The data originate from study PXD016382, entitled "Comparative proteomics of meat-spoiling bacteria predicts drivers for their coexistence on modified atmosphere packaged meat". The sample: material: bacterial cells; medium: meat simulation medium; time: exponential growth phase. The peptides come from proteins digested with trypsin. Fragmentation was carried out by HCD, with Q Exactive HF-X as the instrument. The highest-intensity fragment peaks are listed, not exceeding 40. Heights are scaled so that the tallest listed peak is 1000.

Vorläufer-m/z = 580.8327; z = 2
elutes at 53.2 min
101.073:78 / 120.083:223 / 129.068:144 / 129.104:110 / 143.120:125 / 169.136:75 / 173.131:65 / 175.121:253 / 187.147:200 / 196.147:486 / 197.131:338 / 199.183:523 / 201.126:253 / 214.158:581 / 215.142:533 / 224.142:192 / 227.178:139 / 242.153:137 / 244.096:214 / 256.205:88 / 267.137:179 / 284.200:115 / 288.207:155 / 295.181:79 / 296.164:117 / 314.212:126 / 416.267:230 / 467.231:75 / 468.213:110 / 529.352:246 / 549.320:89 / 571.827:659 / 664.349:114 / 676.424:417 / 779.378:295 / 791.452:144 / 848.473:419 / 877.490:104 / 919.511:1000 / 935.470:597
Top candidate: QIAGDFLQLR (confidence 0.99)
Formula: C52H85N15O15
Precursor mass error: +13.7 ppm
Share of listed intensity explained: 55%
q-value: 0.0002
Precursor neutral mass: 1159.651 Da
What each peak is: 101.073 is a1; 120.083 is immonium F; 129.068 is int AG; 175.121 is y1; 214.158 is a2; 224.142 is b2-H2O; 242.153 is b2; 244.096 is int AGD; 288.207 is y2; 295.181 is b3-H2O; 296.164 is b3-NH3; 416.267 is y3; 467.231 is b5-H2O; 468.213 is b5-NH3; 529.352 is y4; 571.827 is precursor-H2O²⁺; 676.424 is y5; 791.452 is y6; 848.473 is y7; 919.511 is y8